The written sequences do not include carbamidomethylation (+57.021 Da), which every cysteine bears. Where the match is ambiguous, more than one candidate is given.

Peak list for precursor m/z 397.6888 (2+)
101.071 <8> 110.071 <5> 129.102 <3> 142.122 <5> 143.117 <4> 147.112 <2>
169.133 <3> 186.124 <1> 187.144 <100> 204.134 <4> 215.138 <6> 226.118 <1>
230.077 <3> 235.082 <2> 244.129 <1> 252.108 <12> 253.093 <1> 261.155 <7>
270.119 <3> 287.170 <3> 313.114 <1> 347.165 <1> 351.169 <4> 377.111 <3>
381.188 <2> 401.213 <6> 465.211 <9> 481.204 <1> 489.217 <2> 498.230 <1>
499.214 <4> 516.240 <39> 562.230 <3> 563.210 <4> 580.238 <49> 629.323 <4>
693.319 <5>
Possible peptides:
1. TIDNM[Oxidation]GK - 0.99
Modified residues: oxidation on M5
Share of listed intensity explained: 80%
Backbone bonds with an ion: 6 of 6
Protein: Amine oxidase [flavin-containing] A (MAOA, P21397)
Protein's organism: Homo sapiens
Neutral mass: 793.363 Da
Residues the ladder does not order: none
Fragment matches: 147.112 (y1), 204.134 (y2), 351.169 (y3), 465.211 (y4), 580.238 (y5), 693.319 (y6), 347.165 (y6++), 215.138 (b2), 129.102 (y1-H2O), 186.124 (y2-H2O), 287.170 (y3-CH4SO), 401.213 (y4-CH4SO), 516.240 (y5-CH4SO), 562.230 (y5-H2O), 563.210 (y5-NH3), 629.323 (y6-CH4SO), 187.144 (a2), 230.077 (internal DN), 377.111 (internal DNM[Oxidation])

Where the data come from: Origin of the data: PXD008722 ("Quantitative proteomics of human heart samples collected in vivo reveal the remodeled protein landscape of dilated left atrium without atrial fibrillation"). Sample species: Homo sapiens. Sample details: material: right atrium biopsy; clinical group: mitral valve regurgitation; fraction: 11. For digestion, trypsin was used. Instrument used: Q Exactive. Fragmentation used: HCD.